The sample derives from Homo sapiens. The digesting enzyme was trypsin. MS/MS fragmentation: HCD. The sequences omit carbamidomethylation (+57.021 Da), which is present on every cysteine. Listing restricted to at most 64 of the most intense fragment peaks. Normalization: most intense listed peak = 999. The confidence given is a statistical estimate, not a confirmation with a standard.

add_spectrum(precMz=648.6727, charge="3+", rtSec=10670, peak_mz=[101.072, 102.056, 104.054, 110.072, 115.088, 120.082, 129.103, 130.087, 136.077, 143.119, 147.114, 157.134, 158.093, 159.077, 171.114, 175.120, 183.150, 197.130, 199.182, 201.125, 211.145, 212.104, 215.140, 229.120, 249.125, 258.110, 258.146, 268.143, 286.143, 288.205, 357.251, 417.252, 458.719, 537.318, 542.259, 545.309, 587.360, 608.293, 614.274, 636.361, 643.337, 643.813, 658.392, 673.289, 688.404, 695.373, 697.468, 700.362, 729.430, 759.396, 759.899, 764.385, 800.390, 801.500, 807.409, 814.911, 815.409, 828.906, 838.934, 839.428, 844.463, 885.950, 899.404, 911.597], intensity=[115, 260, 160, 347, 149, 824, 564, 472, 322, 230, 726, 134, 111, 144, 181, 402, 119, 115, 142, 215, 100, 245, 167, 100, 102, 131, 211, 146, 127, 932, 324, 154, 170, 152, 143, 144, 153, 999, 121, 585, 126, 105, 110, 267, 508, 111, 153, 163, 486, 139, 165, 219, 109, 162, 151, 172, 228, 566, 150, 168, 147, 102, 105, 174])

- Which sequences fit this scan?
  {"(-17.03)-QREFESRLADALQELR": 0.99}

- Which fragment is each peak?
  175.12 y1 +R | 288.21 y2 +L | 417.25 y3 +E | 545.31 y4 +Q | 658.39 y5 +L | 729.43 y6 +A | 844.46 y7 +D | 636.36 y11(2+) | 838.93 y14(2+) +EFE | 268.14 b2 +(-17.03)-QR | 458.72 b7(2+) | 608.29 b10(2+) +LAD | 643.81 b11(2+) +A | 700.36 b12(2+) +L | 764.39 b13(2+) +Q | 828.91 b14(2+) +E | 158.09 y1-NH3 | 899.40 b7-NH3 | 258.11 internal-QE | 101.07 Imm-Q | 102.06 Imm-E | 120.08 Imm-F | 839.43 y14(2+) M+1

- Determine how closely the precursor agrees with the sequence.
  Theory gives m/z 648.6693; the error is then +5.2 ppm.